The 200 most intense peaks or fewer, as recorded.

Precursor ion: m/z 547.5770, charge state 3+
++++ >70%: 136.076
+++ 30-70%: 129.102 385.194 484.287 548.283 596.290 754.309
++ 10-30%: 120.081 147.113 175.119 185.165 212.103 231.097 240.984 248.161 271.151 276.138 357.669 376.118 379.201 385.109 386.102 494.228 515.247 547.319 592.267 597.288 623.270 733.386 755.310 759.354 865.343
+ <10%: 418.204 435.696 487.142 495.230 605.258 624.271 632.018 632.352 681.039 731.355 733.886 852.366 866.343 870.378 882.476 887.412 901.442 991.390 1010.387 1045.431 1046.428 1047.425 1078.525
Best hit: NRNPNYQMEDMTK (near certain)
PTMs: none
Theoretical neutral mass: 1639.7083 Da
Bond coverage: 10 of 12
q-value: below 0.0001
Residues the ladder does not order: N1-R2, P4-N5
Peak annotations:
* 147.113 = y1
* 248.161 = y2
* 379.201 = y3
* 494.228 = y4
* 623.270 = y5
* 754.309 = y6
* 1045.431 = y8
* 271.151 = b2
* 385.194 = b3
* 596.290 = b5
* 759.354 = b6
* 887.412 = b7
* 129.102 = y1-18
* 605.258 = y5-18
* 865.343 = y7-17
* 870.378 = b7-17
* 435.696 = b7-17(2+)
* 731.355 = a6
* 212.103 = int. NP
* 376.118 = int. MED
* 136.076 = imm(Y)
* 495.230 = y4 13C
* 597.288 = b5 13C
* 624.271 = y5 13C
* 755.310 = y6 13C
* 866.343 = y7-17 13C
* 1046.428 = y8 13C
* 1047.425 = y8 13C2

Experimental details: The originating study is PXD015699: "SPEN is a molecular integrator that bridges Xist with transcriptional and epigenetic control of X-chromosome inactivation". organism=Mus musculus. The sample: material: nuclear extract; extract: GFP-trap immunoprecipitate. Digest: trypsin. Data were collected with HCD fragmentation on Q Exactive HF-X.